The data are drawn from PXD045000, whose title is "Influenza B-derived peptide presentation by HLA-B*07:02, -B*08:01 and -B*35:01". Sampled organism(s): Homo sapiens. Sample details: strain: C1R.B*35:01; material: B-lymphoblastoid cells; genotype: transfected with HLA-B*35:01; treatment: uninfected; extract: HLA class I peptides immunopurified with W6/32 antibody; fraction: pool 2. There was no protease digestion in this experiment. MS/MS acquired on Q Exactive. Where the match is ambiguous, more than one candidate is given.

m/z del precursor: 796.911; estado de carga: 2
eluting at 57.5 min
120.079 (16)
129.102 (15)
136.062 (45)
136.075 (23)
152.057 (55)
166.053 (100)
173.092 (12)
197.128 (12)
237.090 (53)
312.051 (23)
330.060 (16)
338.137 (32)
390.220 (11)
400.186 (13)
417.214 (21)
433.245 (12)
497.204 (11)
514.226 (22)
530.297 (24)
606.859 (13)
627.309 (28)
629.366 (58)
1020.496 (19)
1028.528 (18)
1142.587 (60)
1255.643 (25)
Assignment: VPVGYLPSSQNITAM(+15.99)
Reliability: almost certain, 99%
Other candidates: none
PTMs: oxidation on M15 | Formula: C70H113N17O23S | Explained intensity: 65% | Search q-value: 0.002 | Neutral mass: 1591.807 Da
Peak assignments: 166.053: y1, 1142.587: b11, 629.366: b6, 237.090: y2, 338.137: y3, 627.309: internal-PSSQNI, 530.297: internal-PVGYL, 136.075: Y immonium, 514.226: internal-PSSQN, 417.214: internal-PVGY, 1028.528: b10, 197.128: b2, 433.245: internal-VGYL, 173.092: y2-CH4SO